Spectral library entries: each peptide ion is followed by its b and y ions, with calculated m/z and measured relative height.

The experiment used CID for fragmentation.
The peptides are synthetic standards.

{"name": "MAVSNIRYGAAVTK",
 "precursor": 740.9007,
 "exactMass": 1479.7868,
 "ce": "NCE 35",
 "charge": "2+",
 "mzs": [248.160, 302.153, 347.229, 355.198, 389.185, 418.266, 433.248, 468.242, 489.303, 503.228, 532.271, 546.325, 567.790, 590.328, 616.312, 617.324, 639.862, 667.848, 675.380, 709.388, 772.413, 865.489, 935.477, 978.573, 992.498, 1063.535, 1092.616, 1134.572, 1179.648, 1233.641, 1278.716, 1334.688, 1349.754],
 "intensities": [62, 25, 33, 5, 13, 278, 5, 6, 18, 13, 85, 621, 61, 95, 40, 999, 141, 62, 85, 100, 52, 125, 220, 38, 23, 177, 46, 143, 61, 310, 26, 159, 6],
 "annotation": ["y2", "b3", "y3", "y7^2", "b4", "y4", "y8^2", "b8^2", "y5", "b5", "b10^2", "y6", "b11^2", "y11^2", "b6", "b12^2", "y12^2", "b13^2", "y13^2", "y7", "b7", "y8", "b8", "y9", "b9", "b10", "y10", "b11", "y11", "b12", "y12", "b13", "y13"]}

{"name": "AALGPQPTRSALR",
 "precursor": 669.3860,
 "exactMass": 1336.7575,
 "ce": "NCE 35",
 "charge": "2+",
 "mzs": [256.166, 288.203, 313.187, 352.214, 359.240, 400.741, 410.240, 446.272, 490.270, 513.296, 525.788, 538.298, 541.807, 582.330, 598.349, 602.373, 633.867, 635.351, 703.421, 736.399, 800.474, 892.500, 928.532, 979.532, 1025.585, 1050.569, 1082.607, 1163.653, 1195.691],
 "intensities": [30, 37, 78, 10, 71, 78, 35, 247, 37, 251, 58, 115, 460, 61, 396, 44, 138, 32, 17, 16, 112, 204, 17, 85, 56, 215, 26, 999, 5],
 "annotation": ["b3", "y2", "b4", "y6^2", "y3", "y7^2", "b5", "y4", "b10^2", "y9^2", "b11^2", "b6", "y10^2", "b12^2", "y11^2", "y5", "y12^2", "b7", "y6", "b8", "y7", "b9", "y8", "b10", "y9", "b11", "y10", "b12", "y11"]}

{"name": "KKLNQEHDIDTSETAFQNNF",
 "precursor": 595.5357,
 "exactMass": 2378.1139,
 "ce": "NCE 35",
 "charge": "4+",
 "mzs": [166.086, 257.197, 280.129, 331.842, 369.537, 371.216, 394.172, 407.879, 470.572, 497.259, 513.586, 522.231, 553.801, 570.948, 611.315, 612.383, 619.971, 661.839, 662.657, 669.299, 705.355, 738.686, 740.336, 741.425, 769.876, 819.855, 820.400, 841.384, 855.918, 878.484, 884.376, 929.453, 970.427, 993.482, 993.511, 1005.427, 1061.969, 1107.525],
 "intensities": [1, 1, 16, 3, 2, 10, 41, 6, 28, 12, 266, 86, 4, 371, 25, 1, 210, 37, 241, 616, 89, 999, 205, 58, 346, 4, 158, 75, 173, 1, 2, 14, 7, 10, 10, 1, 1, 1],
 "annotation": ["y1", "b2", "y2", "b8^3", "b9^3", "b6^2", "y3", "b10^3", "b12^3", "b8^2", "b13^3", "y4", "b9^2", "b15^3", "b10^2", "b5", "b16^3", "b11^2", "b17^3", "y5", "b12^2", "b19^3", "y6", "b6", "b13^2", "y14^2", "b14^2", "y7", "b15^2", "b7", "y15^2", "b16^2", "y8", "b17^2", "b8", "y17^2", "y18^2", "b19^2"]}

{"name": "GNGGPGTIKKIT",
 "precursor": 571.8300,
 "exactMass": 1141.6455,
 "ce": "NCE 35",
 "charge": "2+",
 "mzs": [172.072, 229.093, 233.150, 286.115, 352.239, 361.245, 380.750, 383.167, 391.711, 429.276, 440.189, 455.759, 457.787, 486.298, 489.340, 512.301, 541.237, 543.319, 602.424, 654.321, 703.471, 760.493, 782.416, 857.545, 910.510, 914.567, 971.588, 1023.595],
 "intensities": [5, 5, 34, 13, 4, 55, 2, 2, 1, 52, 6, 50, 49, 112, 82, 999, 102, 37, 25, 9, 8, 9, 26, 45, 116, 10, 12, 4],
 "annotation": ["b2", "b3", "y2", "b4", "y6^2", "y3", "y7^2", "b5", "b9^2", "y8^2", "b6", "b10^2", "y9^2", "y10^2", "y4", "b11^2", "b7", "y11^2", "y5", "b8", "y6", "y7", "b9", "y8", "b10", "y9", "y10", "b11"]}

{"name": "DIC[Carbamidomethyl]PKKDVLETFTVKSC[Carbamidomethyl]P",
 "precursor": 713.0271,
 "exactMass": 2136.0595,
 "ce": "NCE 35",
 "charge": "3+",
 "mzs": [229.118, 246.118, 276.101, 346.176, 363.133, 389.149, 429.213, 470.234, 478.747, 486.202, 491.228, 535.289, 590.297, 591.297, 599.810, 614.297, 640.831, 650.334, 691.344, 698.345, 742.392, 762.392, 774.392, 823.927, 826.440, 838.413, 857.419, 874.966, 887.974, 931.490, 939.460, 954.982, 956.487, 1011.505, 1011.524, 1068.503, 1069.571, 1181.587, 1198.614, 1280.656, 1299.661, 1446.730, 1651.872],
 "intensities": [55, 24, 18, 13, 14, 155, 16, 21, 25, 55, 140, 54, 230, 105, 184, 59, 34, 183, 776, 165, 42, 21, 97, 140, 21, 278, 88, 232, 164, 77, 286, 186, 129, 999, 999, 126, 111, 31, 59, 2, 10, 4, 2],
 "annotation": ["b2", "y4^2", "y2", "y6^2", "y3", "b3", "b7^2", "y8^2", "b8^2", "b4", "y4", "b9^2", "y5", "y10^2", "b10^2", "b5", "y11^2", "b11^2", "y6", "y12^2", "b6", "y13^2", "b13^2", "b14^2", "y14^2", "y7", "b7", "y15^2", "b15^2", "b16^2", "y8", "y16^2", "b8", "b17^2", "y17^2", "y9", "b9", "y10", "b10", "y11", "b11", "b12", "y14"]}

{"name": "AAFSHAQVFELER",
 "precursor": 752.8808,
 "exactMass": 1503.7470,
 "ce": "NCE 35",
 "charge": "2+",
 "mzs": [290.150, 304.162, 377.182, 406.706, 417.246, 480.240, 496.264, 514.241, 544.762, 546.288, 564.793, 585.278, 608.309, 665.825, 681.844, 693.357, 713.337, 717.362, 792.425, 812.405, 920.484, 959.473, 991.521, 1088.516, 1128.580, 1201.600, 1215.612, 1330.643, 1362.680, 1433.717],
 "intensities": [16, 21, 13, 1, 136, 4, 105, 163, 2, 135, 420, 315, 321, 5, 460, 461, 180, 100, 300, 231, 650, 100, 999, 149, 282, 58, 156, 114, 17, 2],
 "annotation": ["b3", "y2", "b4", "b8^2", "y3", "b9^2", "y8^2", "b5", "b10^2", "y4", "y9^2", "b6", "y10^2", "b12^2", "y11^2", "y5", "b7", "y12^2", "y6", "b8", "y7", "b9", "y8", "b10", "y9", "b11", "y10", "b12", "y11", "y12"]}

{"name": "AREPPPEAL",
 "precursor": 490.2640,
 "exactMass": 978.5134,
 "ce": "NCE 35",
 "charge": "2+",
 "mzs": [132.102, 203.139, 228.146, 276.150, 324.677, 332.182, 357.188, 389.198, 424.717, 429.234, 454.241, 526.287, 551.294, 623.340, 648.346, 752.383, 777.389, 848.426, 908.484],
 "intensities": [1, 84, 11, 7, 32, 2, 52, 109, 999, 19, 37, 26, 27, 48, 4, 10, 199, 95, 1],
 "annotation": ["y1", "y2", "b2", "b5^2", "b6^2", "y3", "b3", "b7^2", "b8^2", "y4", "b4", "y5", "b5", "y6", "b6", "y7", "b7", "b8", "y8"]}

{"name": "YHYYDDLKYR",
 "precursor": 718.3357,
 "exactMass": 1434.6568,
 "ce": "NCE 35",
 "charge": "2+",
 "mzs": [301.130, 338.182, 429.159, 464.193, 466.277, 486.743, 568.275, 579.361, 627.256, 631.280, 636.804, 694.388, 742.283, 809.415, 857.310, 970.394, 972.479, 1098.489, 1135.542, 1261.552],
 "intensities": [485, 48, 4, 297, 37, 6, 63, 173, 40, 4, 370, 159, 69, 116, 113, 41, 435, 31, 999, 13],
 "annotation": ["b2", "y2", "b6^2", "b3", "y3", "y7^2", "y8^2", "y4", "b4", "b9^2", "y9^2", "y5", "b5", "y6", "b6", "b7", "y7", "b8", "y8", "b9"]}

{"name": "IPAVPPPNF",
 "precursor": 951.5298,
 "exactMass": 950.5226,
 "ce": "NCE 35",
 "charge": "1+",
 "mzs": [280.129, 377.182, 381.250, 474.235, 478.302, 571.287, 575.355, 670.356, 672.408, 741.393, 786.451, 838.446],
 "intensities": [4, 64, 2, 183, 6, 999, 3, 17, 1, 1, 13, 6],
 "annotation": ["y2", "y3", "b4", "y4", "b5", "y5", "b6", "y6", "b7", "y7", "b8", "y8"]}